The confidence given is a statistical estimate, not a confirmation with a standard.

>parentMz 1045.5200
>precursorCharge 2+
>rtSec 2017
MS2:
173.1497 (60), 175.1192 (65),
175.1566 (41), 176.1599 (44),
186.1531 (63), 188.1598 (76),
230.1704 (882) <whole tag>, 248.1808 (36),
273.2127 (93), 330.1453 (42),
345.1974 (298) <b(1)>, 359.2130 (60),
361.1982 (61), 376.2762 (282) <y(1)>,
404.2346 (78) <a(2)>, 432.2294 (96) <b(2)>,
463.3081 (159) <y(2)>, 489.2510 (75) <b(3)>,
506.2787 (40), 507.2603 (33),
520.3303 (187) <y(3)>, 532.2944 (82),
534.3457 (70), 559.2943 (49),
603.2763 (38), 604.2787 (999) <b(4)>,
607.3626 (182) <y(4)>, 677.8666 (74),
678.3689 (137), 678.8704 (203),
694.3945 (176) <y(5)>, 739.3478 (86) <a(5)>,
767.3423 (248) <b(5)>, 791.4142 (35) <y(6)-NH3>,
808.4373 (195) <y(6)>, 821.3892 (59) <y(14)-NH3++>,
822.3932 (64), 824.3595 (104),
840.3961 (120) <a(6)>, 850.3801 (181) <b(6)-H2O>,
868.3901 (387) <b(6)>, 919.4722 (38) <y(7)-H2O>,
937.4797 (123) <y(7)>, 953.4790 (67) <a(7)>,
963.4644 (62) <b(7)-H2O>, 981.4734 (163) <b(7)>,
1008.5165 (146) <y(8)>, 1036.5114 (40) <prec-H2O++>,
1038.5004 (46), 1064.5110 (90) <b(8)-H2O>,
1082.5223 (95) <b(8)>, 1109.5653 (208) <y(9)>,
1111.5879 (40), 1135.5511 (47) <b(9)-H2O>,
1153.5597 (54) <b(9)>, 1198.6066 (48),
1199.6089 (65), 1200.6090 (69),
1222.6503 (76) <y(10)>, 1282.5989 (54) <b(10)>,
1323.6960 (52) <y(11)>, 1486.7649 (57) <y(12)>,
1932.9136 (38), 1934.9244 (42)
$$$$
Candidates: {"[TMT6plex]-DSGDYTITAENSSGSK[TMT6plex]": "high"}
Molecular formula: C81[13C]8H142N20[15N]2O35
Theoretical neutral mass: 2089.0217 Da
Bond coverage: 15 of 15
Protein: Titin (Ttn, A2ASS6)
Protein positions: 21151-21166
Organism: Mus musculus
Order taken from the database: none

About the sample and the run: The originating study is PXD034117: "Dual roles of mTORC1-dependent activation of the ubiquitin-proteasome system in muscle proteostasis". The specimen is from Mus musculus. Peptides were generated by digestion with trypsin. Spectrometer: Q Exactive HF.